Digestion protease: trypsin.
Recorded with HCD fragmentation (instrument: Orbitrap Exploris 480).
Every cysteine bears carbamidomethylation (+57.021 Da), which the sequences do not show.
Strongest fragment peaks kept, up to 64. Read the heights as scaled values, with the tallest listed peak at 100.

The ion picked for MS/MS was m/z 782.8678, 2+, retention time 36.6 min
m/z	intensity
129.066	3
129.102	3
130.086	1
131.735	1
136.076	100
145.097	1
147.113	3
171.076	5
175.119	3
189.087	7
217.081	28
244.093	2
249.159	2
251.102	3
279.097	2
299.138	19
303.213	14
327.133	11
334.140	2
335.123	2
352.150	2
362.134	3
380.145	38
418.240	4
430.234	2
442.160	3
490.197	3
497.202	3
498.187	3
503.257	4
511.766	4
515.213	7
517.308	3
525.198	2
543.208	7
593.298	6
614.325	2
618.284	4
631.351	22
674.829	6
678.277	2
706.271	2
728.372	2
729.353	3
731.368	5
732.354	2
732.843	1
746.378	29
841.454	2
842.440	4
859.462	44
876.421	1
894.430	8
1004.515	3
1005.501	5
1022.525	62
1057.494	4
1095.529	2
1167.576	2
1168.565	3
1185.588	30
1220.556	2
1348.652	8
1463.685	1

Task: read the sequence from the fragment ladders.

The 2+ precursor at m/z 782.8678 corresponds to a neutral mass of 1563.721 Da.

We read the y series from the C-terminus, starting from water plus a proton (19.018):
y1 147.113: +128.095 = K
y2 303.213: +156.100 = R
y3 418.240: +115.027 = D
y4 517.308: +99.068 = V
y5 631.351: +114.043 = N
y6 746.378: +115.027 = D
y7 859.462: +113.084 = L/I
y8 1022.525: +163.063 = Y
y9 1185.588: +163.063 = Y
y10 1348.652: +163.064 = Y
y11 1463.685: +115.033 = D
End of the y ladder to MH+: 101.04 = T

b series, N-terminal residue first, counted from a proton (1.007):
b2 217.081: +216.074 = a gap, perhaps D + T, or E + S
b3 380.145: +163.064 = Y
b4 543.208: +163.063 = Y
b5 706.271: +163.063 = Y

Record: peptide TDYYYLDNVDRK, matched; mass 1563.721 Da, calculated. The masses do not tell L from I, so that choice is not read from the ladders.

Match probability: 99%
Assignments:
ion	m/z
y1	147.113
y2	303.213
y3	418.240
y4	517.308
y5	631.351
y6	746.378
y7	859.462
y7(2+)	430.234
y8	1022.525
y8(2+)	511.766
y9	1185.588
y9(2+)	593.298
y10	1348.652
y10(2+)	674.829
y11	1463.685
b2	217.081
b3	380.145
b4	543.208
b5	706.271
y1-H2O	129.102
y1-NH3	130.086
y5-NH3	614.325
y6-H2O	728.372
y6-NH3	729.353
y7-H2O	841.454
y7-NH3	842.440
y8-H2O	1004.515
y8-NH3	1005.501
y8-NH3(2+)	503.257
y9-H2O	1167.576
y9-NH3	1168.565
b3-H2O	362.134
b4-H2O	525.198
a2	189.087
a3	352.150
a4	515.213
a5	678.277
internal DY-CO	251.102
internal DY	279.097
internal YY-CO	299.138
internal YY	327.133
internal DYY	442.160
internal YYY	490.197
Imm-Y	136.076